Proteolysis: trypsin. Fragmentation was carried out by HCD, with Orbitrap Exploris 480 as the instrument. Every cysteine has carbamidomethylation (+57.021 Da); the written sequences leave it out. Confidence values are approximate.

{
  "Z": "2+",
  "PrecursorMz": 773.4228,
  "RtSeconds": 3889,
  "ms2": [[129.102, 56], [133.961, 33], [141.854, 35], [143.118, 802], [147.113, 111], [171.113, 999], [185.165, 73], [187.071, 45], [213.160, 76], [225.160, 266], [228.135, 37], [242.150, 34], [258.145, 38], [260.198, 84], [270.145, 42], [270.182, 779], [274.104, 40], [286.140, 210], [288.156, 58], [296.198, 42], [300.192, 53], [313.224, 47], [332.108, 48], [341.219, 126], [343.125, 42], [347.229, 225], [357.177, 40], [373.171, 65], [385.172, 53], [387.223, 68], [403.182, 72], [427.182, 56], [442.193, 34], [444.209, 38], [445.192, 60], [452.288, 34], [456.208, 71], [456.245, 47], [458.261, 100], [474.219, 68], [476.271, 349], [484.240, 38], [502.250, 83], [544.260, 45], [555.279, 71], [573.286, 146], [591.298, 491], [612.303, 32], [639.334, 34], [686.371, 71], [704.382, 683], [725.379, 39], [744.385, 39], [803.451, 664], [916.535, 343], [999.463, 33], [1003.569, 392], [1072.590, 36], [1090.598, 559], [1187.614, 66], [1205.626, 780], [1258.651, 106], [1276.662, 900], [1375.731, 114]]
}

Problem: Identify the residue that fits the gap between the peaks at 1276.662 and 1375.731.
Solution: Spacing 99.069 -> valine (V), residue mass 99.068.

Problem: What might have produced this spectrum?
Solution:
1) GLVADSSLVIDESLK: 99%

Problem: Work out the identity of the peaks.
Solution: 147.113 = y(1) +K, 260.198 = y(2) +L, 347.229 = y(3) +S, 476.271 = y(4) +E, 591.298 = y(5) +D, 704.382 = y(6) +I, 803.451 = y(7) +V, 916.535 = y(8) +L, 1003.569 = y(9) +S, 1090.598 = y(10) +S, 1205.626 = y(11) +D, 1276.662 = y(12) +A, 1375.731 = y(13) +V, 171.113 = b(2) +GL, 270.182 = b(3) +V, 341.219 = b(4) +A, 456.245 = b(5) +D, 129.102 = y(1)-H2O, 458.261 = y(4)-H2O, 573.286 = y(5)-H2O, 686.371 = y(6)-H2O, 1072.590 = y(10)-H2O, 1187.614 = y(11)-H2O, 1258.651 = y(12)-H2O, 612.303 = b(7)-H2O, 725.379 = b(8)-H2O, 143.118 = a(2), 313.224 = a(4), 185.165 = LV-CO internal, 187.071 = AD internal, 213.160 = LV internal, 270.145 = SSL-H2O internal, 274.104 = ADS internal, 286.140 = VAD internal, 288.156 = SSL internal, 300.192 = SLV internal, 332.108 = DES internal, 373.171 = VADS internal, 387.223 = SSLV internal, 403.182 = DSSL internal, 445.192 = IDES internal

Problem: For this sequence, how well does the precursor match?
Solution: Taking 773.4222 as the calculated m/z, the error equals +0.8 ppm.